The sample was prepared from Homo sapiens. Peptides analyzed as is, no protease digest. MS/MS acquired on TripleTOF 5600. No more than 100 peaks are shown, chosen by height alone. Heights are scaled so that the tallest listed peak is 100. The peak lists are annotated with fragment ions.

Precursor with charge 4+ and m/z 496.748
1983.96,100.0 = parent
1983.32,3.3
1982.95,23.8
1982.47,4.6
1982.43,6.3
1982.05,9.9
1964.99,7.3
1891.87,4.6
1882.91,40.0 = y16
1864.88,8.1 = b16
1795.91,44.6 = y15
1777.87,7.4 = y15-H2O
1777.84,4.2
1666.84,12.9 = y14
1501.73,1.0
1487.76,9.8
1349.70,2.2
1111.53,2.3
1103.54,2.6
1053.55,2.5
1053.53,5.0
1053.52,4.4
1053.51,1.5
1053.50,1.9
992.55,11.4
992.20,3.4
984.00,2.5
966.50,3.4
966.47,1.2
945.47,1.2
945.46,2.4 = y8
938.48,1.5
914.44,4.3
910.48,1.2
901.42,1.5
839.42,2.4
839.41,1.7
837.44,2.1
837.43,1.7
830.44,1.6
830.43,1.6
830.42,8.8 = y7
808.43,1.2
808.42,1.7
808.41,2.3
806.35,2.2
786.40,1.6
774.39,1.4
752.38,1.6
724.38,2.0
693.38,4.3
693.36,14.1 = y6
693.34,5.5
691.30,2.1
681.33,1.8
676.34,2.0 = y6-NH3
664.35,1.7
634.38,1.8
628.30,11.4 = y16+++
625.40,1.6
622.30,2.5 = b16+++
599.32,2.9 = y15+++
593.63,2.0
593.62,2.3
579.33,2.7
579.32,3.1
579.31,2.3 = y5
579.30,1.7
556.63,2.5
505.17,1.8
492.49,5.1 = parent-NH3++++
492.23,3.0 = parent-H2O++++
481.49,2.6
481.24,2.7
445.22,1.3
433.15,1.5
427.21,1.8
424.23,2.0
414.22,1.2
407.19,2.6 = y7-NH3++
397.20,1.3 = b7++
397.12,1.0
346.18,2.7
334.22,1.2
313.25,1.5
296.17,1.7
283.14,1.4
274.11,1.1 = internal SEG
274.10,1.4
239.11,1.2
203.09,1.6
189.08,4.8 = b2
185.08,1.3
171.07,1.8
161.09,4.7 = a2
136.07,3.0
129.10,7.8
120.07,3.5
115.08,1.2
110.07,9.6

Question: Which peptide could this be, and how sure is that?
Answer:
1. TSEGVRYFVDHNTRTTT (confidence 99%)

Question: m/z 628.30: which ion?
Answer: That's y16+++ at m/z 628.30, in other words the last 16 residues (SEGVRYFVDHNTRTTT), charge 3+.

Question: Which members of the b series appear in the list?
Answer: b2, b7 and b16.

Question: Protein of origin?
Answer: NEDD4-like E3 ubiquitin-protein ligase WWP2 (WWP2, O00308), residues 455 to 471.